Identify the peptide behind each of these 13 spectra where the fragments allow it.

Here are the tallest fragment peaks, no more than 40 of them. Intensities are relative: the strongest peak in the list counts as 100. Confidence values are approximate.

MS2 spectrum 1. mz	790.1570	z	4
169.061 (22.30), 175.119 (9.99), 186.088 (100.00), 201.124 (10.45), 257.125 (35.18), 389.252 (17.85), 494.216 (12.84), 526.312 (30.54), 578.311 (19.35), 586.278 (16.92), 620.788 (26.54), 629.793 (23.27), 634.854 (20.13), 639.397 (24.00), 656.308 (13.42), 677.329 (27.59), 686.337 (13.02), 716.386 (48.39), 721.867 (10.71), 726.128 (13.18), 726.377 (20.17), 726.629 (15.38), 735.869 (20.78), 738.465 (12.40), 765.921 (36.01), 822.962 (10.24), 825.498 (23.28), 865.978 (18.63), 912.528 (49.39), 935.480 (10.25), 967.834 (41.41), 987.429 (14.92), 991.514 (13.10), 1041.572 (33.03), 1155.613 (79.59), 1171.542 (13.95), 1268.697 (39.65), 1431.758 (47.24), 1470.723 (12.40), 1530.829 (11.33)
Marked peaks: none
Plausible peptides: unidentified

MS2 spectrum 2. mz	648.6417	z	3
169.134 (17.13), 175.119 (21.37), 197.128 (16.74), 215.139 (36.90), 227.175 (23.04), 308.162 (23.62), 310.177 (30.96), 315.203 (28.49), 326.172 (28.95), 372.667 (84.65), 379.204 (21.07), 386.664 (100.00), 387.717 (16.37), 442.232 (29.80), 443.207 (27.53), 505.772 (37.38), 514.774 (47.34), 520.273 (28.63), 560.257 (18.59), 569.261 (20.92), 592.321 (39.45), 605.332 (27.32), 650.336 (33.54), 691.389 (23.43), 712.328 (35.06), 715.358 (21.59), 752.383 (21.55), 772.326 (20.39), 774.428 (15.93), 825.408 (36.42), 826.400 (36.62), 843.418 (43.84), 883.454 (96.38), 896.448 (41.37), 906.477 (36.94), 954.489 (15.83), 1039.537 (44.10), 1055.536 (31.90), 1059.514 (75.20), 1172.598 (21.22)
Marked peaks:
* 175.119 = y1 +R
* 712.328 = y6
* 825.408 = y7 +I
* 896.448 = y8 +A
* 1059.514 = y9 +Y
* 1172.598 = y10 +I
* 752.383 = y13 2+ +PPH
* 772.326 = b6
* 386.664 = b6 2+
* 443.207 = b7 2+ +I
* 560.257 = b9 2+ +YA
Plausible peptides: {"[Carbamyl]-HEMPPHIYAISESAYR": "outside chance"}

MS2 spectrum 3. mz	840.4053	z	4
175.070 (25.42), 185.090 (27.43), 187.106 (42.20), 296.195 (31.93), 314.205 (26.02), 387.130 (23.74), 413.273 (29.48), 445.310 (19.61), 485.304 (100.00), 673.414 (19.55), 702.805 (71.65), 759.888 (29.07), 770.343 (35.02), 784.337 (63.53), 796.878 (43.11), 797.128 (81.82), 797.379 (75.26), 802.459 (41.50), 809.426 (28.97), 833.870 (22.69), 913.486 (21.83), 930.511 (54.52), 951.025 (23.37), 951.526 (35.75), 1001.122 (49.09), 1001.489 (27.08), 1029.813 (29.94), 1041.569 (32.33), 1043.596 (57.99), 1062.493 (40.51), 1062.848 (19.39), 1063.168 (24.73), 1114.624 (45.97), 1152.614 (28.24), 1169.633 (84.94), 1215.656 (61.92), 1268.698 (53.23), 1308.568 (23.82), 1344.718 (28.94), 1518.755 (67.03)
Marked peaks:
* 445.310 = y4
* 673.414 = y6 +VE
* 802.459 = y7 +E
* 930.511 = y8 +Q
* 1043.596 = y9 +L
* 1114.624 = y10 +A
* 1215.656 = y11 +T
* 1344.718 = y12 +E
* 1518.755 = y13 +C[Propionamide]
* 759.888 = y13 2+
* 809.426 = y14 2+ +V
* 1029.813 = y27 3+
* 796.878 = y28 4+ +P
* 175.070 = b2 +SS
* 913.486 = y8-NH3
* 797.128 = y28 4+ iso1
* 797.379 = y28 4+ iso2
Plausible peptides: {"SSPSFSSLHYQDAGNYVC[Propionamide]ETALQEVEGLKK": "uncertain"}

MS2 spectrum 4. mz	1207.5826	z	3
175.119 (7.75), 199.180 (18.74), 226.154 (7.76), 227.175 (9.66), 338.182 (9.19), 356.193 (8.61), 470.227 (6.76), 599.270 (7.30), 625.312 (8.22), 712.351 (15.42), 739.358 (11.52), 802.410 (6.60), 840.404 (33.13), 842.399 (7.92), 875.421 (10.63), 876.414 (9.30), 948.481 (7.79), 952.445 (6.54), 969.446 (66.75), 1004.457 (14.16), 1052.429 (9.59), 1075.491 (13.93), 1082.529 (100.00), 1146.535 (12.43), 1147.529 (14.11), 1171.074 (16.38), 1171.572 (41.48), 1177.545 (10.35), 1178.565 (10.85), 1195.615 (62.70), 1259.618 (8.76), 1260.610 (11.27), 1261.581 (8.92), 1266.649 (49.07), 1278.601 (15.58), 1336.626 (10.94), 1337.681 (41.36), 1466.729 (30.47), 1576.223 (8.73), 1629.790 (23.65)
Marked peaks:
* 175.119 = y1 +R
* 338.182 = y2 +Y
* 227.175 = b2 +LL
* 948.481 = b9
* 1278.601 = b13
* 802.410 = b8-H2O
* 1146.535 = b12-NH3
* 199.180 = a2
* 1147.529 = b12-NH3 iso1
Plausible peptides: {"LLGGQTSYQSAGDP[Oxidation]KEDELYEAAIIETNC[Carbamidomethyl]IYR": "outside chance"}

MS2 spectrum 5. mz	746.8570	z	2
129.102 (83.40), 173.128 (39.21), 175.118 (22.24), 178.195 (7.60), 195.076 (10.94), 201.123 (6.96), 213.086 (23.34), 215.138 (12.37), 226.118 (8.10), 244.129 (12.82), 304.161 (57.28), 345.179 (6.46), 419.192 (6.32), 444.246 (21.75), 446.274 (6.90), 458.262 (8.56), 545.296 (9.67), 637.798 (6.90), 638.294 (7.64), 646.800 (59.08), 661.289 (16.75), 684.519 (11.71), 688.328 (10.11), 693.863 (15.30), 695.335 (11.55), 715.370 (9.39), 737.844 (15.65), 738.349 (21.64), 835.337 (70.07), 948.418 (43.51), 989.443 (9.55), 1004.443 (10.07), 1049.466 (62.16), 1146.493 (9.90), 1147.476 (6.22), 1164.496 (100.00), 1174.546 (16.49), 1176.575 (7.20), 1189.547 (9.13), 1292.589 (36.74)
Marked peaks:
* 175.118 = y1 +R
* 304.161 = y2 +E
* 419.192 = y3 +D
* 661.289 = y5 +NQ
* 835.337 = y6 +C[Propionamide]
* 948.418 = y7 +I
* 1049.466 = y8 +T
* 1164.496 = y9 +D
* 1292.589 = y10 +K
* 646.800 = y10 2+
* 201.123 = b2 +SI
* 444.246 = b4 +KD
* 545.296 = b5 +T
* 1189.547 = b10
* 1146.493 = y9-H2O
* 1147.476 = y9-NH3
* 637.798 = y10-H2O 2+
* 173.128 = a2
* 737.844 = precursor-H2O 2+
* 738.349 = precursor-NH3 2+
* 215.138 = int(TI)
* 244.129 = int(KD)
* 345.179 = int(KDT)
* 458.262 = int(IKDT)
* 638.294 = y10-H2O 2+ iso1
Plausible peptides: {"SIKDTIC[Propionamide]NQDER": "probable"}
Explained intensity: 73%
From protein: Coronin-1C (CORO1C, Q9ULV4)

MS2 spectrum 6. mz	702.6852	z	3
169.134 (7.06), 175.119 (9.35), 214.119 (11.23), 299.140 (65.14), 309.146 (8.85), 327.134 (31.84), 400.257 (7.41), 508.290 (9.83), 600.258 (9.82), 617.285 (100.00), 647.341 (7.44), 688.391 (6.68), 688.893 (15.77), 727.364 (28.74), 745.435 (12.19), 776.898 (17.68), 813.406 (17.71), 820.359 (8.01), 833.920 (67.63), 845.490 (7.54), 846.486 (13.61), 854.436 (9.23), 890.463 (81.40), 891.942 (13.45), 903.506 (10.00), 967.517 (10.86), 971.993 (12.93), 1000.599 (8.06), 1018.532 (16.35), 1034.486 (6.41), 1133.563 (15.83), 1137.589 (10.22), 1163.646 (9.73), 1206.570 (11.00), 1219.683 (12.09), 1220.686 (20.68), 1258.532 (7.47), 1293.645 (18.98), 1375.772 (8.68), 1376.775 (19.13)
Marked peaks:
* 175.119 = y1 +R
* 617.285 = y5
* 309.146 = y5 2+
* 813.406 = y7 +PV
* 1137.589 = y10 +PLN
* 727.364 = y12 2+ +C[Carbamidomethyl]R
* 776.898 = y13 2+ +V
* 833.920 = y14 2+ +N
* 890.463 = y15 2+ +I
* 971.993 = y16 2+ +Y
* 327.134 = b2 +YY
* 1293.645 = b10
* 600.258 = y5-NH3
* 299.140 = a2
* 214.119 = int(NV)
Plausible peptides: {"YYINVC[Carbamidomethyl]RPLNPVPGC[Propionamide]NR": "favoured"}

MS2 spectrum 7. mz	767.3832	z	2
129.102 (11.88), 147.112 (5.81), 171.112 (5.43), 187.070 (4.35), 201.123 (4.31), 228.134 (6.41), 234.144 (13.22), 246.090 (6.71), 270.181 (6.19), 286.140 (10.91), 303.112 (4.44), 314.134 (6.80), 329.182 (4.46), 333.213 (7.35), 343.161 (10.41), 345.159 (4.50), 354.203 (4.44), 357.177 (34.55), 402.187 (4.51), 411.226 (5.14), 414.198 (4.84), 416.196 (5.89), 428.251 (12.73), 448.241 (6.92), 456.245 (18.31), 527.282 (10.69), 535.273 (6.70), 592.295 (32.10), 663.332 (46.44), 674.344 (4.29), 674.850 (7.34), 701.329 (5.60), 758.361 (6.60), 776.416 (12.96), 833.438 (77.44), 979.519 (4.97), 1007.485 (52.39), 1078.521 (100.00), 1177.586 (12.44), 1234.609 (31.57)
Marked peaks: none
Plausible peptides: unknown

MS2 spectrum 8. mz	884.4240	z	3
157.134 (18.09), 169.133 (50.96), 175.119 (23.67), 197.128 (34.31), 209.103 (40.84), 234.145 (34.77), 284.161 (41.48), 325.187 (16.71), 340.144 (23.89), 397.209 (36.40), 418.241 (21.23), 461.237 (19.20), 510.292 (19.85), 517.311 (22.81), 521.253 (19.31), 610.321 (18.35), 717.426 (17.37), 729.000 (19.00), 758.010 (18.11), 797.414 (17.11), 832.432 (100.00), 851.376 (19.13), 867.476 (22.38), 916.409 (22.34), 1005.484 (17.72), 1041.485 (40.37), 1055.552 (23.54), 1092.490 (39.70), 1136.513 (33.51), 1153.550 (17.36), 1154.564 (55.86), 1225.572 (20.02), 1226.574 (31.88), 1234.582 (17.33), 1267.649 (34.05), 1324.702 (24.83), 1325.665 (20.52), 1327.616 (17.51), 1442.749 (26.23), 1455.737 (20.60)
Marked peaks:
* 175.119 = y1 +R
* 418.241 = y4 +ATA
* 517.311 = y5 +V
* 717.426 = y7 +TV
* 1327.616 = y12
* 1092.490 = y20 2+
* 157.134 = a2
Plausible peptides: {"AIPVSPSAVEEDEDEDGH[Carbamidomethyl]TVVATAR": "outside chance", "AIPVSPSAVEEDEDED[Carbamidomethyl]GHTVVATAR": "outside chance", "AIPVSPSAVEEDED[Carbamidomethyl]EDGHTVVATAR": "outside chance", "AIPVSPSAVEEDEDE[Carbamidomethyl]DGHTVVATAR": "outside chance"}
Positional isomers that this scan does not fully resolve.

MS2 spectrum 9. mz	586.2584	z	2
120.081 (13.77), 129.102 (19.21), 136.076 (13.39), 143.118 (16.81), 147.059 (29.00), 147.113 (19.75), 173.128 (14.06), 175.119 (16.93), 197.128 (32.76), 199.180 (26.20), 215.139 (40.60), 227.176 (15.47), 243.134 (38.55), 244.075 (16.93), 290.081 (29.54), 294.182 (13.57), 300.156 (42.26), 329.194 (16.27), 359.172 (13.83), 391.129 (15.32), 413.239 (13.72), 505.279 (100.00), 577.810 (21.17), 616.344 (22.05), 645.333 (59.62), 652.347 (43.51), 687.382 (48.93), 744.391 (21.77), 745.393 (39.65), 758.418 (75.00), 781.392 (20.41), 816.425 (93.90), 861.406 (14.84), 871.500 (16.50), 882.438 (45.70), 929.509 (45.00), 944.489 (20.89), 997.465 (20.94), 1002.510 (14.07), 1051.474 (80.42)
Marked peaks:
* 147.113 = y1 +K
* 294.182 = y2 +F
* 505.279 = y4 +PN
* 652.347 = y5 +F
* 781.392 = y6 +E
* 882.438 = y7 +T
* 997.465 = y8 +D
* 290.081 = b2 +C[Propionamide]D
* 391.129 = b3 +T
* 129.102 = y1-H2O
* 147.059 = a1
* 359.172 = int(FPN)
* 120.081 = immonium F
Plausible peptides: {"C[Propionamide]DTEFPNFK": "probable"}
Explained intensity: 30%
From protein: Replication protein A 70 kDa DNA-binding subunit (RPA1, P27694)

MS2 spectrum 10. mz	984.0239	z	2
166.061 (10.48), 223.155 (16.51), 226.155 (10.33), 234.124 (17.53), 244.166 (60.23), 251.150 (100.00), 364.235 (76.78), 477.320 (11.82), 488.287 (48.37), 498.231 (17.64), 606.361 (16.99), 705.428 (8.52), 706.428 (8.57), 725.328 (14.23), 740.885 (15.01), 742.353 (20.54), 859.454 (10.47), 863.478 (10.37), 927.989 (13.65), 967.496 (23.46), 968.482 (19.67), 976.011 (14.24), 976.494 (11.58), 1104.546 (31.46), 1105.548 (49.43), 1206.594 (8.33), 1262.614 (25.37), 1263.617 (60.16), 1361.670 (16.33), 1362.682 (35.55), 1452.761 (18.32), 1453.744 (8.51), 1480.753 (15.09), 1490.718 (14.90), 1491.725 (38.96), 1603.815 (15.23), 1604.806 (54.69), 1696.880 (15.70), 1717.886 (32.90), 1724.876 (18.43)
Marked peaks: none
Plausible peptides: not identified

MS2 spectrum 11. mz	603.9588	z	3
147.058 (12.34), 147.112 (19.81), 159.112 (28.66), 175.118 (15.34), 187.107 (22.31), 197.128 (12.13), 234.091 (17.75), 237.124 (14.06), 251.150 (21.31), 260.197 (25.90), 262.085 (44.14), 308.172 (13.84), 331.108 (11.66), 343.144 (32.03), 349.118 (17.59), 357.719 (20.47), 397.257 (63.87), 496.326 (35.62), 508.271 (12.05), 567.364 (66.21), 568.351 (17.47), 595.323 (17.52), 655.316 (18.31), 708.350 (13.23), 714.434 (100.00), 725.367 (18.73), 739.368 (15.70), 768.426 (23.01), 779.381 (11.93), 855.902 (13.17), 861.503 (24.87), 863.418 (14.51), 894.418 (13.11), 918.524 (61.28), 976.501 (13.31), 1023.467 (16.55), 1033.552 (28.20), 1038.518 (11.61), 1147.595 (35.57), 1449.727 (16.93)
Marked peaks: none
Plausible peptides: unknown

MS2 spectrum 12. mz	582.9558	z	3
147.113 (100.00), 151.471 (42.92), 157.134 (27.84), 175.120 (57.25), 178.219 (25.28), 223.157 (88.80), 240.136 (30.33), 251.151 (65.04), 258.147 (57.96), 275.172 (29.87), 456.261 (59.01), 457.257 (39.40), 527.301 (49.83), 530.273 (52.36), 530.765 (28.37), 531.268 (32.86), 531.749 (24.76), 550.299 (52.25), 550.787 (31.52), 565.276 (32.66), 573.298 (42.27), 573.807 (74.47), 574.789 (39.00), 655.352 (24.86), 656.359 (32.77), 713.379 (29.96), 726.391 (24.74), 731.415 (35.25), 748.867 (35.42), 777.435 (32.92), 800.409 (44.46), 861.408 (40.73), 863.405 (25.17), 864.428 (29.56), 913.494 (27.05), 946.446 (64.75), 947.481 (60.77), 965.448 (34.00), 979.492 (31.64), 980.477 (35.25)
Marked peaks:
* 147.113 = y1 +K
* 275.172 = y2 +Q
* 861.408 = y7
* 748.867 = y12 2+
* 251.151 = b2 +HI
* 527.301 = b4 +YL
* 258.147 = y2-NH3
* 223.157 = a2
Plausible peptides: {"HIYLGC[Propionamide]KEEDNVQK": "outside chance"}

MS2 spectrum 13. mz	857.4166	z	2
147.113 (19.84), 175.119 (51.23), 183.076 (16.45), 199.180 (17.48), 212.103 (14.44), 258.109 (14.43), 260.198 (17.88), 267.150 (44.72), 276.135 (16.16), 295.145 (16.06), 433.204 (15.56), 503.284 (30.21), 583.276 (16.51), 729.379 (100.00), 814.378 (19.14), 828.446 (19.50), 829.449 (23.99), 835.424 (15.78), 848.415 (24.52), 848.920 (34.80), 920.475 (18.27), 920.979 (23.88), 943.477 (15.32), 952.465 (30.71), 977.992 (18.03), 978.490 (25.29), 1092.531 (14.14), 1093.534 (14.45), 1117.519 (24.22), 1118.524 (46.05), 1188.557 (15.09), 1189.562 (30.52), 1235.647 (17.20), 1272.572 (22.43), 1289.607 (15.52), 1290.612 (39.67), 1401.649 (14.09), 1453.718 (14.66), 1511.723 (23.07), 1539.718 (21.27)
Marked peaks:
* 147.113 = y1 +K
* 433.204 = y4 +N[Deamidated]GN
* 814.378 = y7 +AFY
* 1272.572 = y11
* 199.180 = a2
* 848.415 = precursor-H2O 2+
* 848.920 = precursor-NH3 2+
Plausible peptides: {"LITNSEEIAFYN[Deamidated]GNK": "outside chance", "LITNSEEIAFYNGN[Deamidated]K": "outside chance"}
Positional isomers that this scan does not fully resolve.

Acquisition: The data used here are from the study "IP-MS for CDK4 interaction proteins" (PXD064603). Biological source: Homo sapiens. Sample conditions: strain: HEK-293T; material: cells; genotype: Flag-CDK4 overexpression; treatment: anti-Flag immunoprecipitation; time: 48 h after transfection; extract: Flag M2-agarose pull-down, SDS-PAGE. The digesting enzyme was trypsin. The fragmentation method was HCD, and the measurements were made on Orbitrap Fusion Lumos.